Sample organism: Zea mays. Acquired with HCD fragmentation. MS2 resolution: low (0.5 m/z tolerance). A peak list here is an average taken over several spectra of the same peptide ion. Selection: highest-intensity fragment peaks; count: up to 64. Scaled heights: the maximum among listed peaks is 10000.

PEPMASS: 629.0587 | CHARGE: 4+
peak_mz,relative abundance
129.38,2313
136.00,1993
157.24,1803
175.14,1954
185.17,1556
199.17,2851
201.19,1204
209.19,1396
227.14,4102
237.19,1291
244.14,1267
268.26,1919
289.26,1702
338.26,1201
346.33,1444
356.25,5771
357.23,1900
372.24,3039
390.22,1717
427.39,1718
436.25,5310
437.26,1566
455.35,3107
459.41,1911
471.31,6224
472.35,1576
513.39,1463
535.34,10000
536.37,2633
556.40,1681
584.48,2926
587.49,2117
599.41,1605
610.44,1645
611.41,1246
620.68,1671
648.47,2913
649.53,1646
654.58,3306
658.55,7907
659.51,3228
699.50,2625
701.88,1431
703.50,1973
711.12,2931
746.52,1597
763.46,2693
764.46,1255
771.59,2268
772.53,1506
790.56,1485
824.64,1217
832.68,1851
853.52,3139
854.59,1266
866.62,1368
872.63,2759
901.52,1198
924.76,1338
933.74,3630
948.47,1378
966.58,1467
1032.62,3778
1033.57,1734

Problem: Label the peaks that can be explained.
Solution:
  175.14 y1+ +R
  289.26 y2+ +N
  436.25 y3+ +M[Oxidation]
  535.34 y4+ +V
  268.26 y4++
  648.47 y5+ +I
  763.46 y6+ +D
  356.25 b3+ +FAH
  455.35 b4+ +V
  556.40 b5+ +T
  703.50 b6+ +F
  654.58 b11++
  711.12 b12++ +L
  832.68 b14++ +QD
  933.74 b16++ +SD
  948.47 y8-NH3+
  201.19 b2-H2O+
  338.26 b3-H2O+
  901.52 b8-NH3+
  701.88 b12-H2O++
  136.00 imm Y
  357.23 b3+ 13C
  536.37 y4+ 13C
  764.46 y6+ 13C

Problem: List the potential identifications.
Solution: FAHVTFSKPEYLQDSDIVM[Oxidation]NR
Probability correct: 99%

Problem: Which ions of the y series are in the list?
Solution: y1, y2, y3, y4, y5 and y6.

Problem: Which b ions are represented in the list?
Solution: b3, b4, b5, b6, b11, b12, b14 and b16.

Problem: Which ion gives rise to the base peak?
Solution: Ion y4+ is the peak at m/z 535.34: the last 4 residues (VMNR), charge 1+.